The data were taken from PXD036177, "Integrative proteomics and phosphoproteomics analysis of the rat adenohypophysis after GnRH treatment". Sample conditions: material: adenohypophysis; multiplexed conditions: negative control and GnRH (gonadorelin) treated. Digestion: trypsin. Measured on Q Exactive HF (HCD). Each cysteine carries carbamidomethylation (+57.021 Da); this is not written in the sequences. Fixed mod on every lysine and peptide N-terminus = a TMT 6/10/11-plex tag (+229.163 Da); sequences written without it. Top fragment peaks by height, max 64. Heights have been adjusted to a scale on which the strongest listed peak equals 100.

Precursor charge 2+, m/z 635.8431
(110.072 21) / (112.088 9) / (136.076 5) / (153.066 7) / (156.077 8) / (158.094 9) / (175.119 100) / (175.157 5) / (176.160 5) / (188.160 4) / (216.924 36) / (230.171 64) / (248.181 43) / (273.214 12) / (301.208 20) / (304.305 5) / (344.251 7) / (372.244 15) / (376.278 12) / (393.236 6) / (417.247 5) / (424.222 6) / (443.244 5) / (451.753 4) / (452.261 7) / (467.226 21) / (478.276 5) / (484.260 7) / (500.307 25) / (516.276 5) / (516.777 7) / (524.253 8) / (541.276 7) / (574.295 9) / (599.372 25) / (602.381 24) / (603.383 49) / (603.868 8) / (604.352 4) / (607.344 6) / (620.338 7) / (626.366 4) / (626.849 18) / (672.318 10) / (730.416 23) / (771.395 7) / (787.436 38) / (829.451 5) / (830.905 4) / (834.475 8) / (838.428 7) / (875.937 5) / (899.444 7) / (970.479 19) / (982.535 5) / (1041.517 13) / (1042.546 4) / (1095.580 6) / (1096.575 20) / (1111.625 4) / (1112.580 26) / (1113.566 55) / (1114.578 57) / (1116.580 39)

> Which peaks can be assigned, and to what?
112.088 (R-NH3 immonium); 158.094 (y1-NH3); 175.119 (y1); 230.171 (cleaved tag); 273.214 (a1); 301.208 (b1); 344.251 (a2); 372.244 (b2); 467.226 (y4-NH3); 484.260 (y4); 500.307 (b3); 524.253 (y5-NH3); 541.276 (y5); 599.372 (b4); 626.849 (prec-H2O++); 672.318 (y6); 730.416 (b5); 771.395 (y7); 787.436 (b6); 899.444 (y8); 970.479 (y9); 1096.575 (b9)

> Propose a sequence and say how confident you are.
AAQVMGPPDR (high)